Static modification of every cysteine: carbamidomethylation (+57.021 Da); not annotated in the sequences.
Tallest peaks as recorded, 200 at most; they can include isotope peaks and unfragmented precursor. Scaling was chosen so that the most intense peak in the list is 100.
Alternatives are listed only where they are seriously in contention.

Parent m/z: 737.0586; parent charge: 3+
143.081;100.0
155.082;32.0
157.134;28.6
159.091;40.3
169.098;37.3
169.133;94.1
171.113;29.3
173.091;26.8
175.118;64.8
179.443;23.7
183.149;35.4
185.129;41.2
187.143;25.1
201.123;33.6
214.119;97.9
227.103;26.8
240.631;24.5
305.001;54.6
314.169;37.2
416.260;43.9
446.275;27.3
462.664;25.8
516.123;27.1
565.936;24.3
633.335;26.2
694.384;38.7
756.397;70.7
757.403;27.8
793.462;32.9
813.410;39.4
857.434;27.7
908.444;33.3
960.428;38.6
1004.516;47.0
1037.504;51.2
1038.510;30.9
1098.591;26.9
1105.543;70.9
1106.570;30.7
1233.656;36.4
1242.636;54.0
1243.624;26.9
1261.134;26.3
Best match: AAALEALVDLHTFTPQDLQR
Assignment confidence: probable
PTMs: none
Molecular formula: C98H157N27O31
Theoretical neutral mass: 2208.1539 Da
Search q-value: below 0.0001
Order not shown by the fragments: L4-L10, P15-D17, L18-Q19
Assignments: 143.081 b(2), 175.118 y(1), 214.119 b(3), 314.169 internal ALE, 416.260 y(3), 756.397 y(6), 757.403 y(6) iso1, 857.434 y(7), 1004.516 y(8), 1105.543 y(9), 1242.636 y(10)

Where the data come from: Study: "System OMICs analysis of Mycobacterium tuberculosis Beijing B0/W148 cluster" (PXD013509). The origin of the sample is Mycobacterium tuberculosis. Sample details: material: cells; medium: Middlebrook 7H9 with OADC; extract: whole-cell lysate, in-gel trypsin digest. Digestion of the proteins employed trypsin. Instrument for these spectra: Q Exactive.